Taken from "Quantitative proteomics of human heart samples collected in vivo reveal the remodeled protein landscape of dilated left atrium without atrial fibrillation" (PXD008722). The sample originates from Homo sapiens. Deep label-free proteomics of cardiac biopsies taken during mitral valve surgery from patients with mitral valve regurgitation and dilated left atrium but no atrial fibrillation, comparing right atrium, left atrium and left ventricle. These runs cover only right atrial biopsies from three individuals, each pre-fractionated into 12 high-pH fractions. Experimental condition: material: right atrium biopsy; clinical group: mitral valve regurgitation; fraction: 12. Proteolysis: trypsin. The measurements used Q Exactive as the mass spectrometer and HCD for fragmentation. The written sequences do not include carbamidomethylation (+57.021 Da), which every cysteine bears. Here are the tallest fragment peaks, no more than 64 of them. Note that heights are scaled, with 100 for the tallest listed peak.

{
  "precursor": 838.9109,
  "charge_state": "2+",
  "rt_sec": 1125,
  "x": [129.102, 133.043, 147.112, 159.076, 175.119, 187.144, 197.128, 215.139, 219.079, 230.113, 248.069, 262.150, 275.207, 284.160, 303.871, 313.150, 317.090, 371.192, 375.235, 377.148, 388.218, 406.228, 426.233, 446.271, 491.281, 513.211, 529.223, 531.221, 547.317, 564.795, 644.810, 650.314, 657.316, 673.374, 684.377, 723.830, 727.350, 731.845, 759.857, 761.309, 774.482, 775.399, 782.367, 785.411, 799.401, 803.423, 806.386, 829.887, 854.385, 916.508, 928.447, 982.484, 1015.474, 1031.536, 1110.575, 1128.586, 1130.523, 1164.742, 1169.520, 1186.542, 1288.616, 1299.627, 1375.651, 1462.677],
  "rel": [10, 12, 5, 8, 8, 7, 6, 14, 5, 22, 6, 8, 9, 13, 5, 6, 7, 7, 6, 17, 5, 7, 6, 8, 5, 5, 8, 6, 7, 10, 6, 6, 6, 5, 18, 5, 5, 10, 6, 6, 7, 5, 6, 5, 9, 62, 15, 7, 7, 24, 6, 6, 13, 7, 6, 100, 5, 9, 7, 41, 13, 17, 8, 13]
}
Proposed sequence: LTSSCPDLPSQTDKK
Confidence in the match: 0.99
PTMs: only the fixed ones
Bond coverage: 11 of 14
Protein match: Syntaxin-17 (STX17, P56962)
Residues the ladder does not order: P9-Q11, T12-D13
Annotated peaks:
- y1-H2O, 129.102
- imm(C(cam)), 133.043
- y1, 147.112
- a2, 187.144
- b2-H2O, 197.128
- b2, 215.139
- internal QT, 230.113
- internal SC, 248.069
- y2, 275.207
- b3-H2O, 284.160
- internal PSQ, 313.150
- b4-H2O, 371.192
- internal LPSQ, 426.233
- y4, 491.281
- internal PSQTD, 529.223
- b5-H2O, 531.221
- y10 2+, 564.795
- y11 2+, 644.810
- internal PSQTDK, 657.316
- y13 2+, 731.845
- b7, 761.309
- y14 2+, 782.367
- y7-H2O, 785.411
- y7, 803.423
- y8, 916.508
- y9, 1031.536
- y10-H2O, 1110.575
- y10, 1128.586
- b11-NH3, 1169.520
- b11, 1186.542
- y11, 1288.616
- y12, 1375.651
- y13, 1462.677